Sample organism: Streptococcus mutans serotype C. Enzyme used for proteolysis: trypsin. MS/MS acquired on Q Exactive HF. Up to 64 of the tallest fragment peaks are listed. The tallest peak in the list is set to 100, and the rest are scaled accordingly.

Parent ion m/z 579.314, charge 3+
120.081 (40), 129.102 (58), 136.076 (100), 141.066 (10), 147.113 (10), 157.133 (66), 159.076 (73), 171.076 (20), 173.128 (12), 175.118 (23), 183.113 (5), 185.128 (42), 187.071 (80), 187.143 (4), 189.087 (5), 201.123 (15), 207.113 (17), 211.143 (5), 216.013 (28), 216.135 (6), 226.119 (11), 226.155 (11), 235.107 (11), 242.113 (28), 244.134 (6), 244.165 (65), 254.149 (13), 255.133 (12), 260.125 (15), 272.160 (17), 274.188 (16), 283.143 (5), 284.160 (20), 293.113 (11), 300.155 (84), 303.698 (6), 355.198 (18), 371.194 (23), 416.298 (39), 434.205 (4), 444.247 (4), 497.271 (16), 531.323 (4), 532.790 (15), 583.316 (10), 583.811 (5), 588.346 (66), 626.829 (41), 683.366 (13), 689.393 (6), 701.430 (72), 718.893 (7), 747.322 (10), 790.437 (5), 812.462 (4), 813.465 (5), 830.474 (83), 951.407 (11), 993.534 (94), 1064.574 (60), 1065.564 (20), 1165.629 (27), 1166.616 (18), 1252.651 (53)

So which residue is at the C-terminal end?
Arginine, i.e. R.

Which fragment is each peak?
[(175.118, "y1 +R"), (416.298, "y3 +KI"), (531.323, "y4 +D"), (588.346, "y5 +G"), (701.430, "y6 +L"), (830.474, "y7 +E"), (993.534, "y8 +Y"), (497.271, "y8 2+"), (1064.574, "y9 +A"), (532.790, "y9 2+"), (1165.629, "y10 +T"), (583.316, "y10 2+"), (1252.651, "y11 +S"), (626.829, "y11 2+"), (683.366, "y12 2+ +I"), (718.893, "y13 2+ +A"), (187.071, "b2 +DA"), (300.155, "b3 +L"), (371.194, "b4 +A"), (812.462, "y7-H2O"), (159.076, "a2"), (272.160, "a3"), (157.133, "int AL-CO"), (171.076, "int ST-H2O"), (173.128, "int IS-CO"), (183.113, "int IS-H2O"), (185.128, "int AL"), (189.087, "int ST"), (201.123, "int IS"), (207.113, "int AY-CO"), (235.107, "int AY"), (242.113, "int STA-H2O"), (260.125, "int STA"), (293.113, "int YE"), (136.076, "immonium Y"), (813.465, "y7-H2O M+1")]

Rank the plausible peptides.
DALAISTAYELGDKIR
How sure: firm

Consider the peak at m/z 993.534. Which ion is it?
You are looking at y8 at m/z 993.534, which corresponds to the last 8 residues (YELGDKIR), charge 1+.